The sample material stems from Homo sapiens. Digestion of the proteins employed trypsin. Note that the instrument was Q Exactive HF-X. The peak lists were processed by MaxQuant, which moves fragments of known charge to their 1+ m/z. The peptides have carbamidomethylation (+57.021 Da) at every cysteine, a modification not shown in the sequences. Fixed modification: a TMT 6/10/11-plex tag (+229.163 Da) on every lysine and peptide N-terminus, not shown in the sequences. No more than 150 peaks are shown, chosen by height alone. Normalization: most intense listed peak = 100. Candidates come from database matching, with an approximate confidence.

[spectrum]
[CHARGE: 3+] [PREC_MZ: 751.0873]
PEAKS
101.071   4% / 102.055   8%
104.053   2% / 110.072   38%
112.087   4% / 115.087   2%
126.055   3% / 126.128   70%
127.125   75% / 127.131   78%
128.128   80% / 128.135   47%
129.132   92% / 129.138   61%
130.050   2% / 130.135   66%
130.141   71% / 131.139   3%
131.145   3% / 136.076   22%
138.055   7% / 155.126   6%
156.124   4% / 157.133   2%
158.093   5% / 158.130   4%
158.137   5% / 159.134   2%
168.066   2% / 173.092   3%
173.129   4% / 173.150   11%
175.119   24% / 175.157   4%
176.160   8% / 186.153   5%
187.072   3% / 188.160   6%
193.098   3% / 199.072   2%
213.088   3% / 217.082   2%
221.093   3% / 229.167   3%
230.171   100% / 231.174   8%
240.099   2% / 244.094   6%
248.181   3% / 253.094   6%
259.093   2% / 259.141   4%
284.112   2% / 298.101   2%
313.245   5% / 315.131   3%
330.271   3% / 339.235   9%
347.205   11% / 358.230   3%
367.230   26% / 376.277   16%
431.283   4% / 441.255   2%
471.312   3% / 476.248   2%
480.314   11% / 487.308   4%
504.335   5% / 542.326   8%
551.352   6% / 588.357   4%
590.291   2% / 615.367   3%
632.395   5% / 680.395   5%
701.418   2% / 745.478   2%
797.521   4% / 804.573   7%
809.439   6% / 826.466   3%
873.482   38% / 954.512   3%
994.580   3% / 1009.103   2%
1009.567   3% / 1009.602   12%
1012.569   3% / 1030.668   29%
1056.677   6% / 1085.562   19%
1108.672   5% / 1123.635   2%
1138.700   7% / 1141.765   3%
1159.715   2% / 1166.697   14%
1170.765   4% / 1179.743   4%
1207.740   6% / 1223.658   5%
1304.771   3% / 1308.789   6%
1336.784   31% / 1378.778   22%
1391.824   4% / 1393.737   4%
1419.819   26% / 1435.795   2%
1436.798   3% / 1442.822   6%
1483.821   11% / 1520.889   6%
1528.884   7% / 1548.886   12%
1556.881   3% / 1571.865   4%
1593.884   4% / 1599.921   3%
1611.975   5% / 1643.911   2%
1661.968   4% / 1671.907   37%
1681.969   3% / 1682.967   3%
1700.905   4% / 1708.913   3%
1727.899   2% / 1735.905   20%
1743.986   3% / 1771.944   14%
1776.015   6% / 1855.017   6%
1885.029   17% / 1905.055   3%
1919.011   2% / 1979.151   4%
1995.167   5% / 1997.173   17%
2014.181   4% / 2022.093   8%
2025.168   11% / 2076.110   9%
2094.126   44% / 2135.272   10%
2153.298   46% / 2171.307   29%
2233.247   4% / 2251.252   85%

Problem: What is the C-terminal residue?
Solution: R, arginine.

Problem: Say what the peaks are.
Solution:
y1 +R	175.12
y3 +AT	347.21
y4 +E	476.25
y5 +N	590.29
y8 +GLI	873.48
y10 +PD	1085.56
y11 +K	1442.82
y12 +E	1571.87
y13 +E	1700.91
y14 +A	1771.94
y15 +L	1885.03
b1 +H	367.23
b2 +L	480.31
b3 +A	551.35
b4 +E	680.40
b5 +E	809.44
b6 +K	1166.70
b8 +PD	1378.78
b9 +G	1435.80
b10 +L	1548.89
b11 +I	1661.97
b12 +N	1776.02
b13 +E	1905.06
y1-NH3	158.09
y2-NH3	259.14
a1	339.24
a6	1138.70
a10	1520.89
parent	2251.25
int(NEA)	315.13
immonium E	102.06
immonium H	110.07
immonium R-NH3	112.09
tag ion	230.17
reporter ion	126.13
reporter ion	127.13
reporter ion	127.13
reporter ion	128.13
reporter ion	128.14
reporter ion	129.13
reporter ion	129.14
reporter ion	130.14
reporter ion	130.14
reporter ion	131.14
reporter ion	131.15
tag ion isotope	231.17
b9 isotope	1436.80

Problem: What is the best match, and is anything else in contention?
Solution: HLAEEKPDGLINEATR [very high, 99%]

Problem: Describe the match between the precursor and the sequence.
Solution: +1.2 ppm, based on a calculated m/z of 751.0864.

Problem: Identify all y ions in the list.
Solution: y1, y3, y4, y5, y8, y10, y11, y12, y13, y14 and y15.

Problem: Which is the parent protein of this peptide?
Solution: Zinc-regulated GTPase metalloprotein activator 1B (ZNG1B, Q8IUF1), residues 177 to 192.